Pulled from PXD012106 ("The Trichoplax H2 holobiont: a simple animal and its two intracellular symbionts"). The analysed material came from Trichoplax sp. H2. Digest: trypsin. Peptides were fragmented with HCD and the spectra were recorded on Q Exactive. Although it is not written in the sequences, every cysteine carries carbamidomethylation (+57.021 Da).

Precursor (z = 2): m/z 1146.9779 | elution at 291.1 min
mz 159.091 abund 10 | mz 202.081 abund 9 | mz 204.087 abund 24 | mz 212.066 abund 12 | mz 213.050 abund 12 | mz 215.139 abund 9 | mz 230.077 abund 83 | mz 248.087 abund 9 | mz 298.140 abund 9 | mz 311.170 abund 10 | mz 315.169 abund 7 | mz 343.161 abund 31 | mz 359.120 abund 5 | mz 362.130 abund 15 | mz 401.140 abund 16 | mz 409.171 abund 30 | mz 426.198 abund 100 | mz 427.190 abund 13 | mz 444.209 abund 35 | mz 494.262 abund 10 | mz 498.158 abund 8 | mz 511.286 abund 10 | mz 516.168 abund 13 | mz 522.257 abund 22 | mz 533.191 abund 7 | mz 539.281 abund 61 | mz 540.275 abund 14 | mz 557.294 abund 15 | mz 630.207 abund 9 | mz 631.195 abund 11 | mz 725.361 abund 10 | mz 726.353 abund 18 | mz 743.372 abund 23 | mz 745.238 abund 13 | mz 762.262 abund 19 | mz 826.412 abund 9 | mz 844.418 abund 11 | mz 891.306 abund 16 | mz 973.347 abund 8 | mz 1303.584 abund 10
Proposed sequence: DNLTLWTTDNEVENDGNNDN
Conf.: confident
Molecular formula: C92H137N27O42
Calculated monoisotopic mass: 2291.9414 Da
Mass error: -0.1 ppm
Explained intensity: 78%
Bonds covered: 12 of 19
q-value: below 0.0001
From protein: 14-3-3 domain-containing protein (TRIADDRAFT_63361, B3S468)
Stretches of unproven order: D1-N2, T8-E11, N14-D15, G16-N17, D19-N20
Peak identities:
m/z 248.087: y2
m/z 362.130: y3
m/z 533.191: y5
m/z 762.262: y7
m/z 891.306: y8
m/z 230.077: b2
m/z 343.161: b3
m/z 444.209: b4
m/z 557.294: b5
m/z 743.372: b6
m/z 844.418: b7
m/z 1303.584: b11
m/z 516.168: y5-NH3
m/z 630.207: y6-H2O
m/z 631.195: y6-NH3
m/z 745.238: y7-NH3
m/z 973.347: y9-NH3
m/z 212.066: b2-H2O
m/z 213.050: b2-NH3
m/z 426.198: b4-H2O
m/z 539.281: b5-H2O
m/z 725.361: b6-H2O
m/z 826.412: b7-H2O
m/z 202.081: a2
m/z 315.169: a3
m/z 215.139: int. LT
m/z 359.120: int. DNE
m/z 401.140: int. NDGN
m/z 159.091: Imm-W